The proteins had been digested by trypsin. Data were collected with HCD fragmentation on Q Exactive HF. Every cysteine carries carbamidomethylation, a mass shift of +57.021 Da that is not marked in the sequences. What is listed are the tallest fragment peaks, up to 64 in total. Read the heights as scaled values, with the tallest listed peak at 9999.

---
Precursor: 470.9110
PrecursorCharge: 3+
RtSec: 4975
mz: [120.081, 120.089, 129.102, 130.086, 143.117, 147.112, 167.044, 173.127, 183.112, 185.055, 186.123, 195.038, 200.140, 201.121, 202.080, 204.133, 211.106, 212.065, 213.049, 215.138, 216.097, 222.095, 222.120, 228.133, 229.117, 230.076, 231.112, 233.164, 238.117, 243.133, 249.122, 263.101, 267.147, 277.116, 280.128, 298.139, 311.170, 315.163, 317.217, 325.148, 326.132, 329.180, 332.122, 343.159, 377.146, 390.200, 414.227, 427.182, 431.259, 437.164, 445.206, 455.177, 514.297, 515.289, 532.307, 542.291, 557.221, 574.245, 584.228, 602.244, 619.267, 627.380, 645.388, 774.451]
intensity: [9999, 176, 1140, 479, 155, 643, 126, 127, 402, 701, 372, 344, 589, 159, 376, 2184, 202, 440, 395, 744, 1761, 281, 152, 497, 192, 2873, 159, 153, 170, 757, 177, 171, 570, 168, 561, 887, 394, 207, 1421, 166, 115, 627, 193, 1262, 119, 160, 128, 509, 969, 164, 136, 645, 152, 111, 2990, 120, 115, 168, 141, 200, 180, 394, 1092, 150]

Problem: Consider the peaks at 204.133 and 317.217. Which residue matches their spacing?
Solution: It works out to 113.084, which fits leucine or isoleucine (L/I) (residue mass 113.084).

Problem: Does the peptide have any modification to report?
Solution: Nope.

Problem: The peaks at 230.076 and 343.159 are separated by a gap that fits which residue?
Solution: Gap of 113.083 observed, consistent with residue mass 113.084 for leucine or isoleucine (L/I).

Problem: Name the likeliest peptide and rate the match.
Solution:
#1 DNLEFFLTNLGK (99%)

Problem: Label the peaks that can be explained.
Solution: imm F 120.081, y1-H2O 129.102, y1-NH3 130.086, y1 147.112, y2-H2O 186.123, internal NL-CO 200.140, a2 202.080, y2 204.133, b2-H2O 212.065, b2-NH3 213.049, internal LT 215.138, internal TN 216.097, internal NL 228.133, b2 230.076, internal LE 243.133, internal EF-CO 249.122, internal EF 277.116, internal LTN-H2O 311.170, a3 315.163, y3 317.217, b3-H2O 325.148, b3-NH3 326.132, internal LTN 329.180, b3 343.159, internal LEF 390.200, y4 431.259, b4-NH3 455.177, y5-H2O 514.297, y5 532.307, b5-NH3 602.244, b5 619.267, y6-H2O 627.380, y6 645.388, y7-H2O 774.451

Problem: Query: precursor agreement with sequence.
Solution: The deviation from the calculated m/z of 470.9136 is -5.6 ppm.

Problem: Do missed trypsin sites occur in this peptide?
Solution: Zero missed sites.

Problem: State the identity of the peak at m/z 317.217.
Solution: At m/z 317.217 the ion is y3, which denotes the last 3 residues (LGK), charge 1+.

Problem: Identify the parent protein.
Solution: Fatty acid synthase (Fasn, P19096), residues 791 to 802.